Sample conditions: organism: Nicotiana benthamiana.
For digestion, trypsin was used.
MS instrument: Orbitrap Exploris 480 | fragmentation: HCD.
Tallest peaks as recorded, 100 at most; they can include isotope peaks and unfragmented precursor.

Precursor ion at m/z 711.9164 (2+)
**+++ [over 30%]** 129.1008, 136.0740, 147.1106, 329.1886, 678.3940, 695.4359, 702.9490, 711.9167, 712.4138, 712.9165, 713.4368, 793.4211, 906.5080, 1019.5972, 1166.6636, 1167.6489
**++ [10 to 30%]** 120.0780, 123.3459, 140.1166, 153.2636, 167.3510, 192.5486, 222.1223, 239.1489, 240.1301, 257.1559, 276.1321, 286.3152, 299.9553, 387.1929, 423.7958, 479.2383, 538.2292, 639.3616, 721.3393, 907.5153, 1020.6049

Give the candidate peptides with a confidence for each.
* KQFIIDVLHPGR: 99%

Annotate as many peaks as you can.
120.0780 [immonium F], 239.1489 [b2-H2O], 240.1301 [b2-NH3], 257.1559 [b2], 276.1321 [int(QF)], 329.1886 [y3], 387.1929 [b3-NH3], 639.3616 [y11-NH3++], 678.3940 [y6], 793.4211 [y7], 906.5080 [y8], 907.5153 [y8 isotope], 1019.5972 [y9], 1020.6049 [y9 isotope], 1166.6636 [y10]

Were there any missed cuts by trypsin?
1, C-terminal to K1.

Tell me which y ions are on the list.
y3, y6, y7, y8, y9 and y10.